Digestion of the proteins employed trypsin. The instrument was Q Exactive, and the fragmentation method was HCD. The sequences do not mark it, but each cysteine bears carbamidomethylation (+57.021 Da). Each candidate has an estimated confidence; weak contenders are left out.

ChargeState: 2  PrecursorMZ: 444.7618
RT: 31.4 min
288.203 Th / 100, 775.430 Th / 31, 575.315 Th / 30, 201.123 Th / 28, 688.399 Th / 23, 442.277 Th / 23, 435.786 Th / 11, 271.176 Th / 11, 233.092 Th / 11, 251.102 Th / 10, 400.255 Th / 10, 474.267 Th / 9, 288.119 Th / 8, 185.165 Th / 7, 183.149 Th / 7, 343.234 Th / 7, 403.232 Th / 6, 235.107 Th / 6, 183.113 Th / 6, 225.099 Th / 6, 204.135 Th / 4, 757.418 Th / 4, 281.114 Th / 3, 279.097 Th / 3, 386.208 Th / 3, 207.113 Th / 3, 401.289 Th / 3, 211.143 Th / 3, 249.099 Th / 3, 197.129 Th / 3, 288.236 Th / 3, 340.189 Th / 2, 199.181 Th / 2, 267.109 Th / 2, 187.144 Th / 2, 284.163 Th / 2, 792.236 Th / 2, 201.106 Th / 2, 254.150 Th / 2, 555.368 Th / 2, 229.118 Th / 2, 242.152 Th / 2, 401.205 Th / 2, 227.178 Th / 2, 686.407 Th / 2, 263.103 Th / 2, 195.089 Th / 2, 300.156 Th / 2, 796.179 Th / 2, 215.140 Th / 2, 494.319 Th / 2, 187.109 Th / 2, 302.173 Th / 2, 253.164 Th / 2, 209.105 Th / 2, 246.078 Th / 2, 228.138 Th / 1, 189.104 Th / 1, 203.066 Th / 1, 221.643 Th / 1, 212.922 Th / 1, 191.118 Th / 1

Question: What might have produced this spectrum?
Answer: LSLTADLR 99%

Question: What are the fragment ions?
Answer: 183.113 is b2-H2O; 187.144 is int LT-CO; 197.129 is int LT-H2O; 201.123 is b2; 215.140 is int LT; 229.118 is int DL; 271.176 is y2-NH3; 284.163 is int SLT-H2O; 288.119 is int TAD; 288.203 is y2; 300.156 is int ADL; 302.173 is int SLT; 386.208 is y3-NH3; 401.205 is int LTAD; 403.232 is y3; 474.267 is y4; 575.315 is y5; 688.399 is y6; 757.418 is y7-H2O; 775.430 is y7